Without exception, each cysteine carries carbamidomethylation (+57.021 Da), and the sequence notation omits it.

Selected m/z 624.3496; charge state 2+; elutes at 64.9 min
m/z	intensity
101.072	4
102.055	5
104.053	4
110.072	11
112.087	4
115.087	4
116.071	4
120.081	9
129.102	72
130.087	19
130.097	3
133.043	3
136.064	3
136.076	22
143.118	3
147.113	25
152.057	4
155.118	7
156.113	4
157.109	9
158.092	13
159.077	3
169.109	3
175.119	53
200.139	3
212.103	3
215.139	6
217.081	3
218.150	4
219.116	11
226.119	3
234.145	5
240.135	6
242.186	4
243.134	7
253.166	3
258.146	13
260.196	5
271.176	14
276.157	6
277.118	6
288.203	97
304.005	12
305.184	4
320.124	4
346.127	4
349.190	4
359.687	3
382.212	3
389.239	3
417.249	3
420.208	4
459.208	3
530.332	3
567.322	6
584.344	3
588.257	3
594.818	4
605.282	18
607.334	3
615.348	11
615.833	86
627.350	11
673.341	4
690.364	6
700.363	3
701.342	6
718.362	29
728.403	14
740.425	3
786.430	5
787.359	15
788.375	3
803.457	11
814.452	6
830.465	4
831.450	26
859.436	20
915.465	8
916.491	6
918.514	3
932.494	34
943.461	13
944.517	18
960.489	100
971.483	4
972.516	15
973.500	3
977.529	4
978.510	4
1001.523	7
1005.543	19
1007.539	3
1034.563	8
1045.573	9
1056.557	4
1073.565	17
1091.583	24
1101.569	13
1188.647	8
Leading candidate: RGGYGNLIEIR
Chance of being right: 99%
Other possibilities: none found
Calculated monoisotopic mass: 1246.6782 Da | Precursor mass error: +5.1 ppm | Share of listed intensity explained: 56% | Cleavages seen: 8 of 10 | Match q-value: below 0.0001
Fragment ions:
175.119	y1
288.203	y2
417.249	y3
530.332	y4
977.529	y8
1034.563	y9
1091.583	y10
605.282	b6
718.362	b7
359.687	b7^2+
831.450	b8
960.489	b9
1073.565	b10
157.109	y1-H2O
158.092	y1-NH3
271.176	y2-NH3
740.425	y6-NH3
588.257	b6-NH3
700.363	b7-H2O
701.342	b7-NH3
943.461	b9-NH3
1056.557	b10-NH3
690.364	a7
803.457	a8
932.494	a9
1045.573	a10
615.348	precursor-H2O^2+
615.833	precursor-NH3^2+
215.139	int IE-CO
243.134	int IE
102.055	immonium E
112.087	immonium R-NH3
136.076	immonium Y

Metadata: Organism: Helicobacter cinaedi CCUG 18818 = ATCC BAA-847. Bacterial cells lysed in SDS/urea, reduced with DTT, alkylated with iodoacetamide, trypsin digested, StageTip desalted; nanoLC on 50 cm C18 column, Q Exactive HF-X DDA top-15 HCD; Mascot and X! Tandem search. Experimental condition: strain: ATCC BAA-847. Digestion enzyme: trypsin.